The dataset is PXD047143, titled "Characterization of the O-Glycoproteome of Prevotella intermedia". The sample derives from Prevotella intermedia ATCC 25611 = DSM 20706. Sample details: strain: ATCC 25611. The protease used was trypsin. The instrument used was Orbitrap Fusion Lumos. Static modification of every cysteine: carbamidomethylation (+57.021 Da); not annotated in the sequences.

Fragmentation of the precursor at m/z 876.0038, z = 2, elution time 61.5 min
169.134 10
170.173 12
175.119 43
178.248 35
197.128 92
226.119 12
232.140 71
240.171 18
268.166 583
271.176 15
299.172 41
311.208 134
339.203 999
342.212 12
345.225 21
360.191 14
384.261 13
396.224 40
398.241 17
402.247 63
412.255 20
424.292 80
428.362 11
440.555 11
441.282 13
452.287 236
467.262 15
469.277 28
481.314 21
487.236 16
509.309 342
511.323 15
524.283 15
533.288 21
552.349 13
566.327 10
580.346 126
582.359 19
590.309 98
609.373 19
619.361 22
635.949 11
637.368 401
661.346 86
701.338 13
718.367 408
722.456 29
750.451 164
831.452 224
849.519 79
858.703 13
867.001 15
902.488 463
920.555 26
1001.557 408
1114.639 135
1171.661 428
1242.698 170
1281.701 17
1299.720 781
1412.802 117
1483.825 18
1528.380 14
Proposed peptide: [Delta:H(2)C(2)]-LGAAIGAGLVAIGAGMGIGR
Probability correct: 0.90
Not ruled out: none in contention
PTMs: an acetaldehyde adduct on the N-terminus | Precursor error: +0.4 ppm | Protein's organism: Prevotella intermedia | Precursor neutral mass: 1749.993 Da | Order taken from the database: L1-G2
Assigned peaks:
169.134 10 a2
170.173 12 unassigned
175.119 43 y1
178.248 35 unassigned
197.128 92 b2
226.119 12 unassigned
232.140 71 y2
240.171 18 a3
268.166 583 b3
271.176 15 unassigned
299.172 41 IGAG internal
311.208 134 a4
339.203 999 b4
342.212 12 unassigned
345.225 21 y3
360.191 14 unassigned
384.261 13 unassigned
396.224 40 unassigned
398.241 17 unassigned
402.247 63 y4
412.255 20 unassigned
424.292 80 a5
428.362 11 unassigned
440.555 11 unassigned
441.282 13 unassigned
452.287 236 b5
467.262 15 unassigned
469.277 28 unassigned
481.314 21 a6
487.236 16 unassigned
509.309 342 b6
511.323 15 unassigned
524.283 15 unassigned
533.288 21 y5
552.349 13 a7
566.327 10 unassigned
580.346 126 b7
582.359 19 unassigned
590.309 98 y6
609.373 19 a8
619.361 22 b8-H2O
635.949 11 unassigned
637.368 401 b8
661.346 86 y7
701.338 13 y8-NH3
718.367 408 y8
722.456 29 a9
750.451 164 b9
831.452 224 y9
849.519 79 b10
858.703 13 unassigned
867.001 15 parent-H2O^2
902.488 463 y10
920.555 26 b11
1001.557 408 y11
1114.639 135 y12
1171.661 428 y13
1242.698 170 y14
1281.701 17 unassigned
1299.720 781 y15
1412.802 117 y16
1483.825 18 unassigned
1528.380 14 unassigned